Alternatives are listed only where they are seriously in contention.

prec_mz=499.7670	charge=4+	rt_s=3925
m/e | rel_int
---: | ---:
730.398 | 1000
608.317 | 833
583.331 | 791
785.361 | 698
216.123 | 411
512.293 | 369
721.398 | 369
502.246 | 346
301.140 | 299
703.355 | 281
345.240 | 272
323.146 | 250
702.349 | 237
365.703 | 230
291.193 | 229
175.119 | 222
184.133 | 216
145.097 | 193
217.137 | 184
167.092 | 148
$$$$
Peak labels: 175.12 -> y1 +R, 512.29 -> y4 +SHI, 583.33 -> y5 +A, 730.40 -> y6 +F, 365.70 -> y6 2+, 323.15 -> b3 +[+57.0215]-GAH, 608.32 -> b6 +LTA, 721.40 -> b7 +L
Assignment: [+57.0215]-GAHLTALEMLTAFASHIR
Probability: 25%
Not ruled out: GAH[+57.0215]LTALEMLTAFASHIR (confidence 10%)

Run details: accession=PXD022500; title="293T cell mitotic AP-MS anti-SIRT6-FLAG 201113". The biological material was derived from Homo sapiens. Conditions of this sample: strain: HEK293T; material: cells; treatment: paclitaxel (mitotic arrest); time: mitosis; medium: DMEM with 10% fetal bovine serum; extract: anti-FLAG immunoprecipitation, in-gel digest. Protease used: trypsin. Setup: Q Exactive HF, HCD.